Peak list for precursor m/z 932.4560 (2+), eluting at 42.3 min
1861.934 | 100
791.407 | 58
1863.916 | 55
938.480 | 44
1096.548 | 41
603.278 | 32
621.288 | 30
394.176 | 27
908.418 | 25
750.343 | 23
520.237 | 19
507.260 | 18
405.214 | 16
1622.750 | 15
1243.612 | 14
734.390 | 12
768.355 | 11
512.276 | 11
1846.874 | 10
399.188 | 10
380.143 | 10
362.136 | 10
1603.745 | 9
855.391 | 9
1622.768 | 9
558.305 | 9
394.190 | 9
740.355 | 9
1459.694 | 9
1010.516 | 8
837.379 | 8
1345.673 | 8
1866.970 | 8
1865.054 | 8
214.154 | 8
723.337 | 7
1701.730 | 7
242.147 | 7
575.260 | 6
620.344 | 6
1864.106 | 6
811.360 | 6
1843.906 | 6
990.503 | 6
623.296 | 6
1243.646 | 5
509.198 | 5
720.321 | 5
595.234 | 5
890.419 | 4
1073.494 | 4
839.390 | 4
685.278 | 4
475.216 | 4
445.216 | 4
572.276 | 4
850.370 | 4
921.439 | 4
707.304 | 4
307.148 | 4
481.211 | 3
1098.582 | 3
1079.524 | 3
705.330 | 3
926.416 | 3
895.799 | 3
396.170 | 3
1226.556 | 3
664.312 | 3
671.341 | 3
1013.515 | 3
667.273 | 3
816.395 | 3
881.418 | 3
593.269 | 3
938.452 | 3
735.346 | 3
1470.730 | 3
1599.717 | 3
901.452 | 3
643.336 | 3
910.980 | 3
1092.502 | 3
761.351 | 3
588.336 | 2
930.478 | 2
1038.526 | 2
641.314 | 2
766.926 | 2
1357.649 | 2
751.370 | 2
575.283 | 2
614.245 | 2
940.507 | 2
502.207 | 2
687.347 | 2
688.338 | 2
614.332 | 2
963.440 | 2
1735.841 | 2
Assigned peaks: y2 (307.148), y3 (394.176), y4 (507.260), y5 (620.344), y6 (734.390), y7 (791.407), y8 (938.480), y10 (1096.548), y11 (1243.612), y13 (1459.694), y14 (1622.750), y15 (1735.841), b2 (242.147), b3 (405.214), b4 (520.237), b5 (621.288), b6 (768.355), b7 (855.391), b8 (926.416), b9 (1073.494), b12 (1357.649), b13 (1470.730), y8-NH3 (921.439), y10-NH3 (1079.524), y12-NH3(2+) (664.312), b5-H2O (603.278), b6-H2O (750.343), b7-H2O (837.379), b8-H2O (908.418), b11-H2O (1226.556), a2 (214.154), internal-YDT-H2O (362.136), internal-YDT (380.143)
Ranking:
* [+57.0215]-ALYDTFSAFGNILSC[+57.0215]K, probability 0.90
Molecular formula: C84H126N20O26S | Calculated mass: 1862.8873 Da | Precursor error: +5.4 ppm | Cleavages seen: 14 of 15 | Observed mass: 1862.897 Da

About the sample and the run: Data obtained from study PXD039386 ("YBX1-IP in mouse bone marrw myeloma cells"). Organism(s): Mus musculus. Recorded for this sample: material: bone marrow myeloma cells; treatment: immunoprecipitation with anti-YBX1 antibody; extract: YBX1 immunoprecipitate, in-gel trypsin digest. The enzyme used for digestion was trypsin. Setup: Q Exactive HF, CID.